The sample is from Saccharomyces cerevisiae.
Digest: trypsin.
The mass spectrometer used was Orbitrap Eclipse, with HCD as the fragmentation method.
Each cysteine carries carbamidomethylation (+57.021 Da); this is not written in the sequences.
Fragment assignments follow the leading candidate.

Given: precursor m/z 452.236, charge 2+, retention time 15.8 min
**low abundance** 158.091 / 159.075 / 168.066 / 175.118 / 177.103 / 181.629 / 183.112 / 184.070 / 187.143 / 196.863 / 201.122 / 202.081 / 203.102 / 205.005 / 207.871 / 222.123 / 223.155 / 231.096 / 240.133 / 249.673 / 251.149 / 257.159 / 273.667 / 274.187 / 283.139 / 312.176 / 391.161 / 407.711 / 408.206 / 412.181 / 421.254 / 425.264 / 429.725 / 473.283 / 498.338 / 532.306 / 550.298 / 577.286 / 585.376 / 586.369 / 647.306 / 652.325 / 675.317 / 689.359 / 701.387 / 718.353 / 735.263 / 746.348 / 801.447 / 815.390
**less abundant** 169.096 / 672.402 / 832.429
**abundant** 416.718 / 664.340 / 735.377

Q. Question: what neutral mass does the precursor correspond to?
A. Evaluating 2 × (m/z − 1.00728) gives 902.457 Da.

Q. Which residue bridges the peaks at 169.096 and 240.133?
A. Taking the difference yields 71.037, in agreement with alanine (A), residue mass 71.037.

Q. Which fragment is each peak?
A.
mz,ion
175.118,y1
274.187,y2
421.254,y3
550.298,y4
664.340,y5
735.377,y6
832.429,y7
416.718,y7++
169.096,b2
240.133,b3
158.091,y1-NH3
257.159,y2-NH3
718.353,y6-NH3
407.711,y7-H2O++
408.206,y7-NH3++
222.123,b3-H2O
283.139,int PAN
391.161,int NEF
412.181,int PANE

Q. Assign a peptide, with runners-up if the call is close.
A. {"APANEFVR": "firm, 99%"}

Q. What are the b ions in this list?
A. b2 and b3.